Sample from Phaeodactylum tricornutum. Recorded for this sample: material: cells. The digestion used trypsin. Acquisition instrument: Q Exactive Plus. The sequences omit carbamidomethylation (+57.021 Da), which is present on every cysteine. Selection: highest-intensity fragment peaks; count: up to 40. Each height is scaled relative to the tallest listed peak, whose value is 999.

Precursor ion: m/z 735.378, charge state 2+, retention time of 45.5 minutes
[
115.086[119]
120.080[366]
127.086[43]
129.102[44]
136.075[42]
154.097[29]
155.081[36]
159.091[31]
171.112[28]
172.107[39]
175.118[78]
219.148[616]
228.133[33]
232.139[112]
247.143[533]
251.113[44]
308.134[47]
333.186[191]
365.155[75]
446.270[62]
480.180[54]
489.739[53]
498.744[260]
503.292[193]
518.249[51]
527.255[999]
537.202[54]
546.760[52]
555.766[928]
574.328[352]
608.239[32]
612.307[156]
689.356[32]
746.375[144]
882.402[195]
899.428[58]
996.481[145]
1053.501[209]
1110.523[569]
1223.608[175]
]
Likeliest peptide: FVIGGPH(+15.99)GDAGLTGR
Certainty: good, 90%
Molecular formula: C64H100N20O20; Calculated monoisotopic mass: 1468.7423 Da; Intensity explained: 94%; Cleavages seen: 13 of 14; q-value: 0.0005; Protein match: S-adenosylmethionine synthase (PHATRDRAFT_bd913, B7S466); Taxon: Phaeodactylum tricornutum; Order taken from the database: F1-V2
Annotated peaks: 120.080 F immonium | 127.086 int. GP-CO | 155.081 int. GP | 171.112 int. IG | 175.118 y1 | 219.148 a2 | 228.133 int. IGG | 232.139 y2 | 247.143 b2 | 251.113 int. PH(+15.99) | 308.134 int. GPH(+15.99) | 333.186 y3 | 365.155 int. GGPH(+15.99) | 446.270 y4 | 489.739 y10-H2O++ | 498.744 y10++ | 503.292 y5 | 518.249 y11-H2O++ | 527.255 y11++ | 546.760 y12-H2O++ | 555.766 y12++ | 574.328 y6 | 612.307 y13++ | 689.356 y7 | 746.375 y8 | 882.402 y9-NH3 | 899.428 y9 | 996.481 y10 | 1053.501 y11 | 1110.523 y12 | 1223.608 y13